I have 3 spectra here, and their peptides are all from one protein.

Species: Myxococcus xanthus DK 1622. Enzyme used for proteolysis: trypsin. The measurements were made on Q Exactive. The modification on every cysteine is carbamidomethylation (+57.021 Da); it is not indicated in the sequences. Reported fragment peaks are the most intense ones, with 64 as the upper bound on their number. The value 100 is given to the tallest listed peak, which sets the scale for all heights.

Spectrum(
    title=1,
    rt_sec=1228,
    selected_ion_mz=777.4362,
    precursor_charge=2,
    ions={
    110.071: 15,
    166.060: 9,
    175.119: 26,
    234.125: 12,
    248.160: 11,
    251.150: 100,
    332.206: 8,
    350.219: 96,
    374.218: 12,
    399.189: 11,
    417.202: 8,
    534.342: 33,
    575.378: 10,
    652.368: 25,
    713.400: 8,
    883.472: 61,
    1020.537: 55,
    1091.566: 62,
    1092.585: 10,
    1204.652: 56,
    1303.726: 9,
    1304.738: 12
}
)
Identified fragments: 175.119 y1; 374.218 y3; 883.472 y8; 1020.537 y9; 1091.566 y10; 1204.652 y11; 1303.726 y12; 652.368 y12++; 251.150 b2; 350.219 b3; 534.342 b5; 332.206 b3-H2O; 110.071 imm H; 1304.738 y12 isotope
ID: LHVLAHGLTTHAQR
ID confidence: 0.99

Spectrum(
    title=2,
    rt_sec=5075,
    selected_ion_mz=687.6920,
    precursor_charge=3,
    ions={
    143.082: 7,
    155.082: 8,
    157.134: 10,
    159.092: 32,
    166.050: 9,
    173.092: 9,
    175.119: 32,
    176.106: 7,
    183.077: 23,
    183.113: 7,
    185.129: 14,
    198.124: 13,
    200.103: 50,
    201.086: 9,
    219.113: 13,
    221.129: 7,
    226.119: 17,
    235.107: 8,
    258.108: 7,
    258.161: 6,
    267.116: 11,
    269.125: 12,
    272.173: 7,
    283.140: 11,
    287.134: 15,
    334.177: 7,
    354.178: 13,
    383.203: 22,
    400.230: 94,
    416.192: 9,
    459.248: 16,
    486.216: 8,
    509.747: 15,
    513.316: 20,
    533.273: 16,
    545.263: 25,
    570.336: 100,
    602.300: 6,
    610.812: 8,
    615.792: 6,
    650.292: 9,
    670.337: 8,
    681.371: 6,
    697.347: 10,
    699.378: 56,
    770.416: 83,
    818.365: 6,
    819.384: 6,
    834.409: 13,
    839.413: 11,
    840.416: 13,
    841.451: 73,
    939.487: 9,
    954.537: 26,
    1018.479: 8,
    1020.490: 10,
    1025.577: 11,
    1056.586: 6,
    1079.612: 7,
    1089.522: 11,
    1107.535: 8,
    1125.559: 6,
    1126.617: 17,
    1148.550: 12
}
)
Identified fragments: 175.119 y1; 400.230 y3; 513.316 y4; 570.336 y5; 699.378 y6; 770.416 y7; 841.451 y8; 954.537 y9; 1025.577 y10; 1126.617 y11; 200.103 b2; 287.134 b3; 533.273 b5; 1107.535 b11; 383.203 y3-NH3; 681.371 y6-H2O; 183.077 b2-NH3; 269.125 b3-H2O; 416.192 b4-H2O; 602.300 b6-H2O; 818.365 b8-H2O; 1018.479 b10-H2O; 1089.522 b11-H2O; 143.082 int AA; 155.082 int TA-H2O; 157.134 int AL-CO; 173.092 int TA; 185.129 int AL; 198.124 int PQ-CO; 201.086 int AE; 226.119 int PQ; 235.107 int SF; 258.108 int AEG; 334.177 int SFV
ID: AQSFVSESVTALAAEGLPQR
ID confidence: 0.99

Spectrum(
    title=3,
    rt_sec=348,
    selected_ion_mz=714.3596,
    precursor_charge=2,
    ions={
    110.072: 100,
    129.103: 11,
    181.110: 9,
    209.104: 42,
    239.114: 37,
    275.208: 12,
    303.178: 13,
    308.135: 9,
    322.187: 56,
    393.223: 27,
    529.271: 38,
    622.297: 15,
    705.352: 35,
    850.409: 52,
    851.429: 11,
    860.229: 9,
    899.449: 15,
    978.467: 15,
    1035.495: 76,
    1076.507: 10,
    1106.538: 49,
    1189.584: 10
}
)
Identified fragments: 303.178 y2; 529.271 y4; 850.409 y7; 978.467 y9; 1035.495 y10; 1106.538 y11; 622.297 y12++; 322.187 b3; 393.223 b4; 899.449 b10; 705.352 prec-H2O++; 181.110 int AH-CO; 209.104 int AH; 110.072 imm H
ID: IAHAGGAPSHPEQR
ID confidence: 0.99

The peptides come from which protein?
Co-chaperone DjlA N-terminal domain-containing protein (MXAN_5979, Q1CZQ9).

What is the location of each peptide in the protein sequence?
AQSFVSESVTALAAEGLPQR (195-214), LHVLAHGLTTHAQR (215-228), IAHAGGAPSHPEQR (238-251).

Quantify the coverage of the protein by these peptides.
The protein has 274 residues and they cover 48 of them (18%).